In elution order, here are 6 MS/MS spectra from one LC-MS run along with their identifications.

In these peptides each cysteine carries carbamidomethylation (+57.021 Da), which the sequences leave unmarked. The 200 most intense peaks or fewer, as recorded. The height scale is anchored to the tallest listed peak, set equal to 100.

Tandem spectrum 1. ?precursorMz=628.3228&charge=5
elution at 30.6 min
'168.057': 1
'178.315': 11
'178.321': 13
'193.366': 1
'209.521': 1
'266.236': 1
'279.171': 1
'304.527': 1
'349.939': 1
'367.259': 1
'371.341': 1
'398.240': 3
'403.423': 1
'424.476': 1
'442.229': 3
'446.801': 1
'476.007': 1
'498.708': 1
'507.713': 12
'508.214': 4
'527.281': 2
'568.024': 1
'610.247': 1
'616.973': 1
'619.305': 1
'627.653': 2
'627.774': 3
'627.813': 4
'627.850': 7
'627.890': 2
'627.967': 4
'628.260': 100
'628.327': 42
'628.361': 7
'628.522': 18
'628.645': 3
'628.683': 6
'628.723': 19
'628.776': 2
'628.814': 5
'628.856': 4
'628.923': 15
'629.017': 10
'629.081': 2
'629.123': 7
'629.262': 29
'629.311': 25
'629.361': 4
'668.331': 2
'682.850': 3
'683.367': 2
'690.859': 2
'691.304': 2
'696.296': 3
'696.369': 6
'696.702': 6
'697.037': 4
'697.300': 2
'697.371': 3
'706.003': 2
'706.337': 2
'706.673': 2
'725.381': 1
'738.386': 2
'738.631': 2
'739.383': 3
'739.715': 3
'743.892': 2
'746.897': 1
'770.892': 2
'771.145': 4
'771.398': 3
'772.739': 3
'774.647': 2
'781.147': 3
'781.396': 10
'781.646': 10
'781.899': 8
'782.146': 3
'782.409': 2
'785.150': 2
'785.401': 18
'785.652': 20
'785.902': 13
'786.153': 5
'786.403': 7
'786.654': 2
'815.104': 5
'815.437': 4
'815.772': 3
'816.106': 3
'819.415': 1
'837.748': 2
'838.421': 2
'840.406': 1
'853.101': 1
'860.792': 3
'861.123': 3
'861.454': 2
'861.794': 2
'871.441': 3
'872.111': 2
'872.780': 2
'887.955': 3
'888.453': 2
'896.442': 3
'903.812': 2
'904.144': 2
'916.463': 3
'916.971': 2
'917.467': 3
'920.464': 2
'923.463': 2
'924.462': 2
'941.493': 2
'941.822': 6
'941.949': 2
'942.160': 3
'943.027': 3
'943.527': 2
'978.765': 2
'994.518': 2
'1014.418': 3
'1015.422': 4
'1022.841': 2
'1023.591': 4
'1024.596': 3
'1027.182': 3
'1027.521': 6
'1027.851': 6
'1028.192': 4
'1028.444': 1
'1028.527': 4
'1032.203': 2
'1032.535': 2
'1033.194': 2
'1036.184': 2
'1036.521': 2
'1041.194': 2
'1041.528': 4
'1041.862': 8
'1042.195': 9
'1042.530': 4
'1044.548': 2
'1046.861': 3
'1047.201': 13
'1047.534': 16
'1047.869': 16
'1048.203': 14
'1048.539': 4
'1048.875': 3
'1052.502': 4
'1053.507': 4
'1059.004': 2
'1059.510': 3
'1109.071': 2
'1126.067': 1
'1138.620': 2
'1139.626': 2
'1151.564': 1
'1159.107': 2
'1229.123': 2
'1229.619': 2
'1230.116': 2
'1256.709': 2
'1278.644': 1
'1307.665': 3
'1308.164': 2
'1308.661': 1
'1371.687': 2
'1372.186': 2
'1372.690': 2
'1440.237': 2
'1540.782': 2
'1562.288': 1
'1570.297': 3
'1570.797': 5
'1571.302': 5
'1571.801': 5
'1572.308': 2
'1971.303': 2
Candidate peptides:
1. SPVPEGVRLADGPGHCKGRVEVKHQNQW - confident, 99%
Calculated mass: 3136.5737 Da
Ions assigned: 696.369 = c20^3, 941.822 = c26^3 iso1, 696.702 = c20^3 iso1, 815.104 = c23^3, 1023.591 = c10, 697.037 = c20^3 iso2, 815.437 = c23^3 iso1, 1052.502 = z8, 1053.507 = z8+1, 887.955 = c17^2, 696.296 = z5, 815.772 = c23^3 iso2, 398.240 = c4, 942.160 = c26^3 iso2, 739.383 = c21^3, 682.850 = z11^2, 1024.596 = c10 iso1, 816.106 = c23^3 iso3, 860.792 = c24^3, 697.371 = c20^3 iso3, 861.123 = c24^3 iso1, 916.463 = c18^2, 1307.665 = z10, 917.467 = c18^2 iso2, 739.715 = c21^3 iso1, 871.441 = z23^3, 888.453 = c17^2 iso1, 785.150 = prec^4, 861.454 = c24^3 iso2, 706.673 = z18^3 iso2, 697.300 = z5+1, 527.281 = c5, 706.337 = z18^3 iso1, 743.892 = c15^2, 916.971 = c18^2 iso1, 1138.620 = c11, 924.462 = z7+1, 923.463 = z7, 941.493 = c26^3, 706.003 = z18^3, 1139.626 = c11 iso1, 861.794 = c24^3 iso3, 994.518 = c19^2, 683.367 = c7, 690.859 = y11^2, 819.415 = z21^3, 1151.564 = z9, 1308.661 = z10 iso1, 840.406 = y6, 746.897 = z12^2

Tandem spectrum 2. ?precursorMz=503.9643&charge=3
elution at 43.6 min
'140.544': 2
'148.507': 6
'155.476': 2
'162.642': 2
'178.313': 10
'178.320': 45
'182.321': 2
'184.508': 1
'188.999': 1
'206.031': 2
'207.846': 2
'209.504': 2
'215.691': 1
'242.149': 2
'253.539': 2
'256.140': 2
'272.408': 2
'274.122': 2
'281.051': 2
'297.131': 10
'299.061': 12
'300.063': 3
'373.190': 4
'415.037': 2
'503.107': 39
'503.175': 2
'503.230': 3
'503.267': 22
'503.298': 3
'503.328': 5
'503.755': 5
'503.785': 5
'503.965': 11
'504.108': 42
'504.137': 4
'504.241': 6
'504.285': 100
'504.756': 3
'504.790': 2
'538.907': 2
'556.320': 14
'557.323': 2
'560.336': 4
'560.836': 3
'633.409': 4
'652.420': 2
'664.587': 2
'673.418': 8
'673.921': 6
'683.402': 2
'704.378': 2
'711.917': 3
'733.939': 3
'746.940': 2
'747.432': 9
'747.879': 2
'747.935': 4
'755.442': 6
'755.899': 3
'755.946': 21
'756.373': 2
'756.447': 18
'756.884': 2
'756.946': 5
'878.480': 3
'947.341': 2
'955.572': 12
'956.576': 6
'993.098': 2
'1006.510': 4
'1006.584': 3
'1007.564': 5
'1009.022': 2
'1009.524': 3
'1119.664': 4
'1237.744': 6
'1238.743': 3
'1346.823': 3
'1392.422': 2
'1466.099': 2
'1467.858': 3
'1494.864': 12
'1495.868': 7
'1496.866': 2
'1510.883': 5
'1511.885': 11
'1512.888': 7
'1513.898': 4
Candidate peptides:
1. QQKPGQPPKLLIY - confident, 99%
Calculated mass: 1508.8715 Da
Ions assigned: 556.320 = c5, 955.572 = z8, 503.965 = prec^3, 673.418 = c12^2, 755.442 = prec^2, 1237.744 = z11, 956.576 = z8+1, 673.921 = c12^2 iso1, 633.409 = z5, 1119.664 = c10, 560.336 = c10^2, 1238.743 = z11+1, 1006.584 = c9, 560.836 = c10^2 iso1, 878.480 = c8, 683.402 = z12^2, 557.323 = c5 iso1

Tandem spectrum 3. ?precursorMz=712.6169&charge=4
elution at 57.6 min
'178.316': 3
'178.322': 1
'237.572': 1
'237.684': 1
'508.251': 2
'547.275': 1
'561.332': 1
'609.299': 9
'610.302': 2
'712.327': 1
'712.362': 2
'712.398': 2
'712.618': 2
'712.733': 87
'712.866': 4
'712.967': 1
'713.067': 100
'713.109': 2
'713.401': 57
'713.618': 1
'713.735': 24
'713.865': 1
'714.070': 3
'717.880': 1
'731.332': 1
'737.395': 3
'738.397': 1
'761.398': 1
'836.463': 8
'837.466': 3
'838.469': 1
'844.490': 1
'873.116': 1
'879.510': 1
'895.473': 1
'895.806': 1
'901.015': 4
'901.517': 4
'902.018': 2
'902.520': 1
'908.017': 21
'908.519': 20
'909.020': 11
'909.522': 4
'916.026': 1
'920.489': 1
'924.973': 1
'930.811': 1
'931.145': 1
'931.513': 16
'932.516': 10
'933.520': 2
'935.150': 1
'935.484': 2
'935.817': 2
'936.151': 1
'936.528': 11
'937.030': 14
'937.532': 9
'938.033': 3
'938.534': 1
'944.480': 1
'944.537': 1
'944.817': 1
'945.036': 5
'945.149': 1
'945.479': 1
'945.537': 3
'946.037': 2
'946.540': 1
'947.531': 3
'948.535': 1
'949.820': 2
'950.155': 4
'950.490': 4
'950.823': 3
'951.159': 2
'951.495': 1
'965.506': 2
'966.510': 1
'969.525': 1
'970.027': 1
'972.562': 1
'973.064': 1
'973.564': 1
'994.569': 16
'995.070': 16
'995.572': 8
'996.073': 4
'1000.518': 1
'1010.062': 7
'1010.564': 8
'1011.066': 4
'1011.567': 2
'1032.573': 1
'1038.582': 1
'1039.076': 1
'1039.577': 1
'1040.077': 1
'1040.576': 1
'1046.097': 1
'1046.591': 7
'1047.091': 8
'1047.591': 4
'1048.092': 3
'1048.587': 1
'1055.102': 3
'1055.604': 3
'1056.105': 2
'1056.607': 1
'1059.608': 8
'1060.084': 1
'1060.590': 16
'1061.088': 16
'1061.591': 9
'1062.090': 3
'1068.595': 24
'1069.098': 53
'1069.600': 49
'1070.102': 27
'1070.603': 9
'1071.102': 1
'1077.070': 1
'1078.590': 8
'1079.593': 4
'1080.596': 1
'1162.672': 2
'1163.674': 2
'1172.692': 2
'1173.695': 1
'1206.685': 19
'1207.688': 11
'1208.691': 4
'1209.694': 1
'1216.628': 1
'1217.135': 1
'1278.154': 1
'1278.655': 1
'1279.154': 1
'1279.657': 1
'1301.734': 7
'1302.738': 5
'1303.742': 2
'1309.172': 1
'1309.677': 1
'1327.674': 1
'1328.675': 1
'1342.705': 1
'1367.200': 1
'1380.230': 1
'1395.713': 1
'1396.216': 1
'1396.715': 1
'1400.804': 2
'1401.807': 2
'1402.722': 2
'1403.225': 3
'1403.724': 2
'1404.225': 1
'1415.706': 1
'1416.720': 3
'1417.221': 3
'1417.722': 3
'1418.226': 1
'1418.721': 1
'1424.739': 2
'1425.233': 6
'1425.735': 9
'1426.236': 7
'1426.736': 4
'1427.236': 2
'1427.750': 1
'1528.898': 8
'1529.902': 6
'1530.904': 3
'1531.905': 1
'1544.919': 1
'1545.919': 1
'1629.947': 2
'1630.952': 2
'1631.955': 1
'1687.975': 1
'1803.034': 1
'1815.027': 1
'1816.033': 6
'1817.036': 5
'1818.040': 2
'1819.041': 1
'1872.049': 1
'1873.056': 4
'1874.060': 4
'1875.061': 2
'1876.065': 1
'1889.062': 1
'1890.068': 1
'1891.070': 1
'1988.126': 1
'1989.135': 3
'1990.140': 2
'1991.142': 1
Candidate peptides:
1. TNANTPDRLQQASLPLLSNTNCKKY - fairly confident, 90%
Calculated mass: 2846.4345 Da
Ions assigned: 712.866 = prec^4 iso1, 950.490 = prec^3 iso2, 950.155 = prec^3 iso1, 950.823 = prec^3 iso3, 712.618 = prec^4, 949.820 = prec^3, 1278.655 = c23^2 iso1, 1278.154 = c23^2, 1000.518 = c9, 547.275 = b10-18^2, 731.332 = c7, 1327.674 = c12, 1279.657 = c23^2 iso3, 1279.154 = c23^2 iso2, 717.880 = z12^2, 970.027 = c18^2 iso1, 1077.070 = c20^2, 1328.675 = c12 iso1, 924.973 = z16^2, 761.398 = z13^2, 969.525 = c18^2

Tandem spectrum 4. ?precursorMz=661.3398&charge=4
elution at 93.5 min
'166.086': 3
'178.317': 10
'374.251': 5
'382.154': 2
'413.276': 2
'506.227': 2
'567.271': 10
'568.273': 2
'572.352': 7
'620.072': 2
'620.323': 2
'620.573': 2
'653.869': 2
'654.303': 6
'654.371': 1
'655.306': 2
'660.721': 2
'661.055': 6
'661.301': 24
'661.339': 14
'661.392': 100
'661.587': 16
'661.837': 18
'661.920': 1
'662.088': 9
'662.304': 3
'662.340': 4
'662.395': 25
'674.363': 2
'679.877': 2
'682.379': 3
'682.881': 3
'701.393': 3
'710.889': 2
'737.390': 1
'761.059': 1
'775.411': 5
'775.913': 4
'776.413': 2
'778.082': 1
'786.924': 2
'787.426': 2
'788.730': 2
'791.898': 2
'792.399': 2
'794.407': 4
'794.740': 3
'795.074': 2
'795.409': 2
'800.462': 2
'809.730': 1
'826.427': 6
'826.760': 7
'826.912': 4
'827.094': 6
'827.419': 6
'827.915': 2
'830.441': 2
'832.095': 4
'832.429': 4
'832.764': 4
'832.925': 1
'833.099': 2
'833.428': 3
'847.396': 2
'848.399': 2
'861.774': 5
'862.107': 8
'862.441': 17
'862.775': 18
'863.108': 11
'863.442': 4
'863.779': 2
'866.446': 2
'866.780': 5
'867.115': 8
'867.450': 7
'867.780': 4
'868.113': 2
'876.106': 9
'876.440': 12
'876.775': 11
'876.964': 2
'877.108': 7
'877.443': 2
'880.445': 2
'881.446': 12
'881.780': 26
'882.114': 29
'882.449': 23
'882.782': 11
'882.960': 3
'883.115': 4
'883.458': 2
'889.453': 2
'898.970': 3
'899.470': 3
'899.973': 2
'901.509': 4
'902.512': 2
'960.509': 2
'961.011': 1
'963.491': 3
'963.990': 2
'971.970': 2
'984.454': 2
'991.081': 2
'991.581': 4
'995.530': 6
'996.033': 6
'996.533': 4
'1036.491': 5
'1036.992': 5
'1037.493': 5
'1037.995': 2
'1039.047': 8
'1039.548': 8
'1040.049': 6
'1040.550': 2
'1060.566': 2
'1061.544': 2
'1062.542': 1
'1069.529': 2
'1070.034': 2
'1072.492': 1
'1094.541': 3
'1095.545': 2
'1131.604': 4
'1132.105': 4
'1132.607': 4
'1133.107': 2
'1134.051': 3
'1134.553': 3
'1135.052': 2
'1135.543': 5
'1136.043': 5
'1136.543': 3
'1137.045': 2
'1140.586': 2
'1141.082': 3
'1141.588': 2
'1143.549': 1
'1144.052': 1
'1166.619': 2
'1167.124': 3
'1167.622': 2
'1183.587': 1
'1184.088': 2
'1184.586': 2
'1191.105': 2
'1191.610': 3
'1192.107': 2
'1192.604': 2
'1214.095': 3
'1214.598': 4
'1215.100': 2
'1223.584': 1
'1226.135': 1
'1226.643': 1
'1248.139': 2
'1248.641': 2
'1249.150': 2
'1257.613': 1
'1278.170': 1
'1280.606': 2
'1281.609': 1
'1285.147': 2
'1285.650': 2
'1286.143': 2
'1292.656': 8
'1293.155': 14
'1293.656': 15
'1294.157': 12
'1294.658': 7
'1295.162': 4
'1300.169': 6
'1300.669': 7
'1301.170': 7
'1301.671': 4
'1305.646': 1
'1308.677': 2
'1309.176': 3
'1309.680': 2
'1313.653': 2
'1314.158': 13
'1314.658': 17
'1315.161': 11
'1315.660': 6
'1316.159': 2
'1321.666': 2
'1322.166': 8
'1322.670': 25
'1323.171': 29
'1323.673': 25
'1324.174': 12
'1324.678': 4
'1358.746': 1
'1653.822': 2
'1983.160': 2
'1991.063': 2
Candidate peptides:
1. GFCKGSVIQKALGGEDVRVTCTLF - confident, 99%
Calculated mass: 2641.3356 Da
Ions assigned: 882.114 = prec^3 iso2, 881.780 = prec^3 iso1, 882.449 = prec^3 iso3, 661.837 = prec^4 iso2, 661.587 = prec^4 iso1, 661.339 = prec^4, 881.446 = prec^3, 567.271 = c5, 662.088 = prec^4 iso3, 1039.548 = z19^2 iso1, 1039.047 = z19^2, 826.760 = b23^3 iso1, 1040.049 = z19^2 iso2, 995.530 = y8, 654.303 = c6, 826.427 = b23^3, 827.094 = b23^3 iso2, 775.411 = c15^2, 832.095 = c23^3, 996.533 = y8 iso1, 832.429 = c23^3 iso1, 832.764 = c23^3 iso2, 775.913 = c15^2 iso1, 1131.604 = z21^2, 1132.607 = z21^2 iso2, 794.407 = c22^3, 1132.105 = z21^2 iso1, 1094.541 = z9, 682.379 = c13^2, 794.740 = c22^3 iso1, 1191.610 = c22^2 iso1, 682.881 = c13^2 iso1, 1141.082 = c21^2 iso1, 166.086 = y1, 1040.550 = z19^2 iso3, 1140.586 = c21^2, 568.273 = c5 iso1, 1285.147 = z23^2, 653.869 = c12^2, 1286.143 = z23^2 iso2, 776.413 = c15^2 iso2, 1191.105 = c22^2, 1095.545 = z9+1, 795.074 = c22^3 iso2, 833.099 = c23^3 iso3, 1060.566 = c20^2, 1991.063 = z18+1, 1133.107 = z21^2 iso3, 1192.604 = c22^2 iso3, 1280.606 = z11, 1321.666 = prec^2, 795.409 = c22^3 iso3, 655.306 = c6 iso1, 382.154 = c3, 889.453 = z16^2, 1285.650 = z23^2 iso1, 1141.588 = c21^2 iso2, 960.509 = c18^2, 1192.107 = c22^2 iso2, 710.889 = c14^2, 788.730 = b22^3, 1223.584 = z10, 654.371 = c12^2 iso1, 961.011 = c18^2 iso1, 1281.609 = z11+1

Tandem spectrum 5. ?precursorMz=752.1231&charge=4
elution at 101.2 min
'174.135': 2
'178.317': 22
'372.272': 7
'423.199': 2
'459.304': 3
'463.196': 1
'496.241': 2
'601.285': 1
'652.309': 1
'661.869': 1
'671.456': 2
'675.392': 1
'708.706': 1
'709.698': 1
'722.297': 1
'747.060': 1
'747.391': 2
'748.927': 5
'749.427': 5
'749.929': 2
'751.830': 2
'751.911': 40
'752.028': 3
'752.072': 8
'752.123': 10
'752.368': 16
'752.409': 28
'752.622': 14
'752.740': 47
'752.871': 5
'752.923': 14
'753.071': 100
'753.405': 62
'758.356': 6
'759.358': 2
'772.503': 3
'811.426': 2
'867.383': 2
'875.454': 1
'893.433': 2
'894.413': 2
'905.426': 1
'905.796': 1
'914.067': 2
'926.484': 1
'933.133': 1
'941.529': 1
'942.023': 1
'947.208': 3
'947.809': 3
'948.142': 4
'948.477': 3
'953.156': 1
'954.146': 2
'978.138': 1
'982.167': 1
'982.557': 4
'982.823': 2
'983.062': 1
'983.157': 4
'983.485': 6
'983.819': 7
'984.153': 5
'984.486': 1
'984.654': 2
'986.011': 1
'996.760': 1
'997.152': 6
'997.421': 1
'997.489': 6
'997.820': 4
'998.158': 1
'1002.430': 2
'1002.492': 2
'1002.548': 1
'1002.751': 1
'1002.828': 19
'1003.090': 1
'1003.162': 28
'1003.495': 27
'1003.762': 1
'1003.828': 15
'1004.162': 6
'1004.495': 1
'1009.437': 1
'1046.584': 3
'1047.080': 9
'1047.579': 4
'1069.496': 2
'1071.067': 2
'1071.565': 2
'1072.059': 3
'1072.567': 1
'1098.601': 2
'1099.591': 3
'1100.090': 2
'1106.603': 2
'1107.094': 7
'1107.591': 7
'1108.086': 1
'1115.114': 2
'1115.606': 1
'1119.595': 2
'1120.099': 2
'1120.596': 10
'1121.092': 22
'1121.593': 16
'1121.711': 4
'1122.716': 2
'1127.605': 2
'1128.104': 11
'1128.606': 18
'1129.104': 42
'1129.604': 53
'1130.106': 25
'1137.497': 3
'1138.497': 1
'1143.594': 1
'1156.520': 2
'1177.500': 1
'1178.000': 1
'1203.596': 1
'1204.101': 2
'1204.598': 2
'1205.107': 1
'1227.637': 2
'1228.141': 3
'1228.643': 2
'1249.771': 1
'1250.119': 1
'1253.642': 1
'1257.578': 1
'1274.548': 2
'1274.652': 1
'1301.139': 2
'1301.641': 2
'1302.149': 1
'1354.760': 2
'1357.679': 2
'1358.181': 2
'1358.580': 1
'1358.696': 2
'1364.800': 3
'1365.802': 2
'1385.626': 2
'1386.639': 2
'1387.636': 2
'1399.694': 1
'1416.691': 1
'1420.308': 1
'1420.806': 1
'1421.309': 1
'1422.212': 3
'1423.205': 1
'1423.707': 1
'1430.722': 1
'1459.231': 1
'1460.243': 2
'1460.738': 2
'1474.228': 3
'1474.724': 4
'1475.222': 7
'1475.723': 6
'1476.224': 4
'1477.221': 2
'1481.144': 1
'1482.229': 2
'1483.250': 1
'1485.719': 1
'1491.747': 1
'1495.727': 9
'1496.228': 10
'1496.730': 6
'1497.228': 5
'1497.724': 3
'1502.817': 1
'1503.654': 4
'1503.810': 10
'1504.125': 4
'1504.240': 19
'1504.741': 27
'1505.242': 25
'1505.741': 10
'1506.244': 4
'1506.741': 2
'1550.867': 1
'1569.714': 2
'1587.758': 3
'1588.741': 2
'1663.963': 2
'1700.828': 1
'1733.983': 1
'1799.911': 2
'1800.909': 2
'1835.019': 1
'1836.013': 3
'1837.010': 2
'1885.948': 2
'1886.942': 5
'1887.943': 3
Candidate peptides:
1. DCLGCVHPISTQSPDLEPILRHGIQY - fairly confident, 90%
Calculated mass: 3004.4535 Da
Ions assigned: 752.368 = prec^4 iso1, 752.622 = prec^4 iso2, 752.123 = prec^4, 752.871 = prec^4 iso3, 948.142 = c25^3 iso1, 947.809 = c25^3, 948.477 = c25^3 iso2, 1002.492 = prec^3, 1386.639 = c12 iso1, 1387.636 = c12 iso2, 811.426 = z14^2, 1204.101 = c21^2 iso1, 1569.714 = c14, 1204.598 = c21^2 iso2, 1385.626 = c12, 1069.496 = c9, 1156.520 = c10, 1205.107 = c21^2 iso3, 722.297 = c6, 661.869 = z11^2, 1257.578 = c11, 601.285 = z5, 1203.596 = c21^2, 875.454 = z15^2, 463.196 = c4

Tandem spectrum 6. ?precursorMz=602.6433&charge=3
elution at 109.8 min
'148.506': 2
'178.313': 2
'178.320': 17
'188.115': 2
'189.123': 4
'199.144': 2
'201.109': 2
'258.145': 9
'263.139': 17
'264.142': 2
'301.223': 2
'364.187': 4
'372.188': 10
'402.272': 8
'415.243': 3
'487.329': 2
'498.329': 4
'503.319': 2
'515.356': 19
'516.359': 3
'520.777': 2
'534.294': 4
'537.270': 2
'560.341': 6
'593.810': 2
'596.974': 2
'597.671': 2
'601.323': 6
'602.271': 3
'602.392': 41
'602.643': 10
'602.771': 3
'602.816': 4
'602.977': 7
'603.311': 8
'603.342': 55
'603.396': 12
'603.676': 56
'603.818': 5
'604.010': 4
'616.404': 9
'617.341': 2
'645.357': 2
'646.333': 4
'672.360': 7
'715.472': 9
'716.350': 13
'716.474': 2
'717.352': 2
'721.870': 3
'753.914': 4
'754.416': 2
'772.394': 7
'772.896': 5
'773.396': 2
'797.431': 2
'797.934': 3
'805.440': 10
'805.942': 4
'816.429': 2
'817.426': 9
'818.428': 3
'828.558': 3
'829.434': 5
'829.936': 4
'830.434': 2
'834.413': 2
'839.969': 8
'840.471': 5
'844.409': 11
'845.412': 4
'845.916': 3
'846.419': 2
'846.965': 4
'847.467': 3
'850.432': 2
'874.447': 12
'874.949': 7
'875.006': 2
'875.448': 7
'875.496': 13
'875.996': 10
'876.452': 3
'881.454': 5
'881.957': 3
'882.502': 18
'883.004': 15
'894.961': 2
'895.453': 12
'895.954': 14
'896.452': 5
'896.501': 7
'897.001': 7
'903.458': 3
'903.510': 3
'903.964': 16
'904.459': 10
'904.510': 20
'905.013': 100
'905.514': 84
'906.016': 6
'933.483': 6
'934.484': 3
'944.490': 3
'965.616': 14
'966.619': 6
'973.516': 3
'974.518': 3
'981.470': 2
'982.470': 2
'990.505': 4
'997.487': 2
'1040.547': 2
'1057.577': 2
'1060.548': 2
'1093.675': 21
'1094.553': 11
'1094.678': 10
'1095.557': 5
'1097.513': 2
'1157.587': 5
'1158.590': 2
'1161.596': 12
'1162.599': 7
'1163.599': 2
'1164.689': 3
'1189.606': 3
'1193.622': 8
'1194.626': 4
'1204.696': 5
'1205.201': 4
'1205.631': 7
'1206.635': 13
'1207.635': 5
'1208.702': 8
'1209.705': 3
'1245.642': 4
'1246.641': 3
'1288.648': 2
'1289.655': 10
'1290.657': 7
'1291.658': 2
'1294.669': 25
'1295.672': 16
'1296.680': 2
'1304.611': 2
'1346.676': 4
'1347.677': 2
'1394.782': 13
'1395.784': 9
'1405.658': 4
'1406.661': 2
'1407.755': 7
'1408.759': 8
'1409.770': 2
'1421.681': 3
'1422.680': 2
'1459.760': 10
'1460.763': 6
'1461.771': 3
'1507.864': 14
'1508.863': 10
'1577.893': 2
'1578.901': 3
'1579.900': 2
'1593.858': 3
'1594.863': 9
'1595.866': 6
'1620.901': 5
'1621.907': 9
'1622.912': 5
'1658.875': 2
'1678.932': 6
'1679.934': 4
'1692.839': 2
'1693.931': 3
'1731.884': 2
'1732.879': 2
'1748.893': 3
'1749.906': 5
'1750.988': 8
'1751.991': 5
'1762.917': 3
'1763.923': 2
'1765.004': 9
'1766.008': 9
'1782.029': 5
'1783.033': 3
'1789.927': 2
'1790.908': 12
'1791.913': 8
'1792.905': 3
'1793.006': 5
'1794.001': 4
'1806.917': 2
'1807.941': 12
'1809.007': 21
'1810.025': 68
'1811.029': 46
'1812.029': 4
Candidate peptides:
1. VLATTGCPGVSTQGLTPF - confident, 99%
Calculated mass: 1804.9029 Da
Ions assigned: 263.139 = y2, 1161.596 = c12, 1289.655 = c13, 1459.760 = c15, 602.643 = prec^3, 817.426 = c8, 603.311 = prec^3 iso2, 402.272 = c4, 1162.599 = c12 iso1, 1290.657 = c13 iso1, 602.977 = prec^3 iso1, 933.483 = z9, 1460.763 = c15 iso1, 560.341 = c6, 646.333 = z6, 990.505 = z10, 534.294 = y5, 364.187 = y3, 1346.676 = c14, 1405.658 = z14, 1461.771 = c15 iso2, 1421.681 = y14, 903.458 = prec^2, 973.516 = c10, 934.484 = z9+1, 818.428 = c8 iso1, 974.518 = c10 iso1, 1291.658 = c13 iso2, 1060.548 = c11, 1422.680 = y14 iso1, 264.142 = y2 iso1, 1347.677 = c14 iso1, 1304.611 = z13, 1406.661 = z14+1, 301.223 = c3, 596.974 = prec-17^3, 850.432 = y8, 1288.648 = c13-1, 1163.599 = c12 iso2, 503.319 = c5, 834.413 = z8

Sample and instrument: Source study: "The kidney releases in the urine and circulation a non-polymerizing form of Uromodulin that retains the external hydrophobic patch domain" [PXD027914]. The material is from Homo sapiens. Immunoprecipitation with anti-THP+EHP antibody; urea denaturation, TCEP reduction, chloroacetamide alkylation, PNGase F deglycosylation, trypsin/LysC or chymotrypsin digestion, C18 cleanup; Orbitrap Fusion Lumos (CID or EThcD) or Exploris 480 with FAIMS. Recorded for this sample: method: Orbitrap Fusion Lumos, chymotrypsin digest, EThcD. Digestion enzyme: chymotrypsin. Precursors were fragmented using EThcD.